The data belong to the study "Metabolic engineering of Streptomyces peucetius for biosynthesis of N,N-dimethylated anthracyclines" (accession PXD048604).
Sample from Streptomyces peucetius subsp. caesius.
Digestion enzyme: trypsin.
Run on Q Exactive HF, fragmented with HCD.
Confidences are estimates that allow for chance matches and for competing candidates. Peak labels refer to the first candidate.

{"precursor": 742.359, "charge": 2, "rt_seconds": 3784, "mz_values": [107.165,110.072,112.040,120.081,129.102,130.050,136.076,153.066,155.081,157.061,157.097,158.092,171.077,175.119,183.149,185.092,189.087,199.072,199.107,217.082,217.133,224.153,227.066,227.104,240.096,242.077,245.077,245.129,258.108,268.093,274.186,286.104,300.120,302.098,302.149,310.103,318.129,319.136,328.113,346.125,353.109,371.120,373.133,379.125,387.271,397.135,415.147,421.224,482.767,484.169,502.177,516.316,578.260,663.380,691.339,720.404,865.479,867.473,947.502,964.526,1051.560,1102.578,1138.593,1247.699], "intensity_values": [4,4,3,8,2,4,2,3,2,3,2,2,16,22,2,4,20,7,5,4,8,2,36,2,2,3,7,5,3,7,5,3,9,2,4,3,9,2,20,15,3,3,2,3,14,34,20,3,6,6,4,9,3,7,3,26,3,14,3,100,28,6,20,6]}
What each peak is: 964.526 [y8] | 227.066 [b2-H2O] | 1051.560 [y9] | 720.404 [y6] | 175.119 [y1] | 1138.593 [y10] | 189.087 [internal TS] | 328.113 [b3-H2O] | 415.147 [b4-H2O] | 171.077 [internal TS-H2O] | 346.125 [b3] | 867.473 [y7] | 387.271 [y3] | 516.316 [y4] | 318.129 [a3] | 217.133 [internal PF-CO] | 120.081 [imm F] | 663.380 [y5] | 245.077 [b2] | 482.767 [y8(2+)] | 274.186 [y2] | 245.129 [internal PF] | 217.082 [a2] | 502.177 [b5-H2O] | 185.092 [internal SP] | 302.149 [internal PFG] | 130.050 [b1] | 947.502 [y8-NH3] | 578.260 [internal PFGFE] | 157.097 [internal SP-CO] | 158.092 [y1-NH3]
Peptide call: [+42.0106]-SDTSSPFGFELVR (high)
Molecular formula: C66H98N16O23 | Explained intensity: 75% | Bonds covered: 12 of 12 | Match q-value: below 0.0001 | Source protein: Cellulose-binding protein (OGH68_25175, A0ABY6IFF8) | Protein positions: 2-14 | Residues whose order the peaks leave open: none